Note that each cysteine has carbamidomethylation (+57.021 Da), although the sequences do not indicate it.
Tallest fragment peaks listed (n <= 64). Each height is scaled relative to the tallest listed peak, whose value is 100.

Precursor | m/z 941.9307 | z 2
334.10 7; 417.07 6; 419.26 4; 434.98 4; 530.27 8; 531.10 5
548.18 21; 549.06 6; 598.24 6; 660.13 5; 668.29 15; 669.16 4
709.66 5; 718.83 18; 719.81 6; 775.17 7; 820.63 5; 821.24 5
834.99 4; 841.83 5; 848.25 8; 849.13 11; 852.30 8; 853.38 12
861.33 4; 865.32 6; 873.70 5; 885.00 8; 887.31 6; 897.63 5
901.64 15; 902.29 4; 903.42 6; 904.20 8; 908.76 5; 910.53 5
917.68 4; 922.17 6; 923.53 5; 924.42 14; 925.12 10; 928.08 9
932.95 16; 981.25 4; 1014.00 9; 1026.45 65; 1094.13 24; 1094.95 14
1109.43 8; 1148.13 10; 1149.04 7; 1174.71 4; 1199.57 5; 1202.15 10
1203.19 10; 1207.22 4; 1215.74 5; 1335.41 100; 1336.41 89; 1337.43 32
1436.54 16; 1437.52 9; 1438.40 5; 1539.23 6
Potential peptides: {"FADLTPEEQEQM[Oxidation]MGLK": "50%", "FADLTPEEQEQMM[Oxidation]GLK": "40%"}
These differ only in where the modification sits.
Protein match: Seminal fluid protein (A0A220K8K6)
Ion assignments (first sequence): 334.10 = b3+, 419.26 = a4+, 530.27 = b5-H2O+, 548.18 = b5+, 549.06 = b5+ M+1, 668.29 = y11++, 718.83 = y12++, 852.30 = y7+, 903.42 = b8+, 932.95 = precursor-H2O++, 1109.43 = y9+, 1335.41 = y11+, 1336.41 = y11+ M+1, 1436.54 = y12+, 1437.52 = y12+ M+1

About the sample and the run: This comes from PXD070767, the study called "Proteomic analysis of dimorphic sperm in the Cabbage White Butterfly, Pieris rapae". Species sampled: Pieris rapae rapae. Experimental condition: health: wild-caught adult male. The digestion used trypsin. Instrument and fragmentation method: Orbitrap Fusion Lumos, CID. Fragments were measured at unit resolution, so match them within 0.5 m/z.